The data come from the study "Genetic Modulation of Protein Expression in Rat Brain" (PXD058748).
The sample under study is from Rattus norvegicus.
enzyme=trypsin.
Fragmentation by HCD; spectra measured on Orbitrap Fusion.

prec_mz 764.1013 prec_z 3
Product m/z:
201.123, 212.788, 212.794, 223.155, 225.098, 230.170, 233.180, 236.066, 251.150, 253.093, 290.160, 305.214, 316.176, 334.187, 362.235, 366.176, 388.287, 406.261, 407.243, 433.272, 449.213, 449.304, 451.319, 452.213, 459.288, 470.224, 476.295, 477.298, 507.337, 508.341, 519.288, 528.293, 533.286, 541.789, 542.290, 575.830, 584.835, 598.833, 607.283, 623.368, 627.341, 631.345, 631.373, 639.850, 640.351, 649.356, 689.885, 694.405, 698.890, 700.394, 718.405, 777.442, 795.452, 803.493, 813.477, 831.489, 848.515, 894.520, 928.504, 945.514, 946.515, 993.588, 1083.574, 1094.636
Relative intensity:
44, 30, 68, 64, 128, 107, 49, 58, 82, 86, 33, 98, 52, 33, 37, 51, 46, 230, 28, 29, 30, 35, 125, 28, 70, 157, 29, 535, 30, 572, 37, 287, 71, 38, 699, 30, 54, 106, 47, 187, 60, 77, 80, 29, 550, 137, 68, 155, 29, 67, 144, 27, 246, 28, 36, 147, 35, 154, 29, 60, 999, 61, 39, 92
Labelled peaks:
451.319	y1+ +K(tmtpro)
508.341	y2+ +G
623.368	y3+ +D
694.405	y4+ +A
795.452	y5+ +T
894.520	y6+ +V
993.588	y7+ +V
1094.636	y8+ +T
406.261	b1+ +(tmtpro)-T
477.298	b2+ +A
631.373	b4+ +PG
718.405	b5+ +S
831.489	b6+ +L
946.515	b7+ +D
1083.574	b8+ +H
542.290	b8++
598.833	b9++ +I
649.356	b10++ +T
698.890	b11++ +V
777.442	y5-H2O+
459.288	b2-H2O+
700.394	b5-H2O+
813.477	b6-H2O+
928.504	b7-H2O+
533.286	b8-H2O++
640.351	b10-H2O++
689.885	b11-H2O++
449.304	a2+
803.493	a6+
201.123	internal SL
223.155	internal HI-CO
225.098	internal DH-CO
251.150	internal HI
253.093	internal DH
366.176	internal LDH
470.224	internal PGSLD
607.283	internal PGSLDH
305.214	intact tag
Proposed sequence: (tmtpro)-TAPGSLDHITVVTADGK(tmtpro), 0.99
Modifications: a TMTpro tag on the N-terminus and a TMTpro tag on K17
Elemental formula: C88[13C]14H170N22[15N]4O32
Monoisotopic mass: 2289.2826 Da
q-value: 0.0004